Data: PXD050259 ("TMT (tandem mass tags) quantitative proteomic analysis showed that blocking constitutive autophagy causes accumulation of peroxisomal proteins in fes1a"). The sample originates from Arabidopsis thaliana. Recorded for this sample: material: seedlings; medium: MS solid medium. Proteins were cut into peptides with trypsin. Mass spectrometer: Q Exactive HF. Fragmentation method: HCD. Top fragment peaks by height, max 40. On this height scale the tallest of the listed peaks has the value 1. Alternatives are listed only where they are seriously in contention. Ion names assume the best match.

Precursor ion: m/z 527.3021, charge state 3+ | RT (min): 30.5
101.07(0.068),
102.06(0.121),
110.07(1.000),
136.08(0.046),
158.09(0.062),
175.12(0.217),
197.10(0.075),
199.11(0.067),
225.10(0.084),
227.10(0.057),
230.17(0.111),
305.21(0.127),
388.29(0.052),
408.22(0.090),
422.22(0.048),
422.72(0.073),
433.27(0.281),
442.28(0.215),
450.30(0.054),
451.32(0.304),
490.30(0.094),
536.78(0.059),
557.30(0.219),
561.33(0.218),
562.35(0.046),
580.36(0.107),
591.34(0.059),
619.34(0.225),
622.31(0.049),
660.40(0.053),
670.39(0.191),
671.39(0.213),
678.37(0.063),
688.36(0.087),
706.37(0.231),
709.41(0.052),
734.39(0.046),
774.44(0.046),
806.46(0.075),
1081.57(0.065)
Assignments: {"y1+": 451.32, "y2+": 580.36, "y3+": 709.41, "y4+": 806.46, "b1+": 433.27, "b2+": 561.33, "b3+": 660.40, "b4+": 774.44, "y2-H2O+": 562.35, "immonium Q": 101.07, "immonium E": 102.06, "tag ion": 305.21}
Potential peptides:
1. (tmtpro)-QQVNPEEK(tmtpro) [firm]
Chemical formula: C56[13C]14H116N14[15N]4O22 | Theoretical neutral mass: 1578.8863 Da | Precursor error: -1.1 ppm | Intensity explained: 28% | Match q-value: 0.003 | Neutral mass: 1578.884 Da